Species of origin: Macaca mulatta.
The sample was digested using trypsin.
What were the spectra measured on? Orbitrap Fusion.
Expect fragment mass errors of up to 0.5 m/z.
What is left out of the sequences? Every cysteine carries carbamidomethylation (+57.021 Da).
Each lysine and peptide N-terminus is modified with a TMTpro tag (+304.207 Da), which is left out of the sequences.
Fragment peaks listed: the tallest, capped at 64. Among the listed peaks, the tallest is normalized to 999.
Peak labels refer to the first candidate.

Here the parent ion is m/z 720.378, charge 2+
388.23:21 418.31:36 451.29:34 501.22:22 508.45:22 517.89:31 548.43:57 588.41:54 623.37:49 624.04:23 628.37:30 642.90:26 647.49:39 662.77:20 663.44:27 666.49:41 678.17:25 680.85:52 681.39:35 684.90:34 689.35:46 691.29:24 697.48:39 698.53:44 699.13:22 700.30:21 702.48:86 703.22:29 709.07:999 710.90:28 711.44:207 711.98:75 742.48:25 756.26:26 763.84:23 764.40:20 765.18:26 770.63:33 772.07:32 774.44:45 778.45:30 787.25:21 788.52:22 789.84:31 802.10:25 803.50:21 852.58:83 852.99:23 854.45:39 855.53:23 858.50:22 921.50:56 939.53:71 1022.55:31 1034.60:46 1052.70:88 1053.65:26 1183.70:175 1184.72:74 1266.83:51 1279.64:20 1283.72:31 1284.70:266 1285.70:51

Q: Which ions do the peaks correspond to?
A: [(388.23, "y3"), (588.41, "y5"), (774.44, "y7"), (1022.55, "y9"), (418.31, "b1"), (666.49, "b3"), (852.58, "b5"), (939.53, "b6"), (1052.70, "b7"), (1183.70, "b8"), (1284.70, "b9"), (1034.60, "b7-H2O"), (1266.83, "b9-H2O"), (711.44, "prec-H2O 2+"), (1053.65, "b7 iso1"), (1184.72, "b8 iso1"), (1285.70, "b9 iso1")]

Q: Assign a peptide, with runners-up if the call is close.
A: LTFGESLMTH - 0.99

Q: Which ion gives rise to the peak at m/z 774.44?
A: At m/z 774.44 the ion is y7, which denotes the last 7 residues (GESLMTH), charge 1+.

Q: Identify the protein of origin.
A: Bleomycin hydrolase (BLMH, H9ER37), residues 363 to 372; the same sequence is also encoded elsewhere (other genes: 1).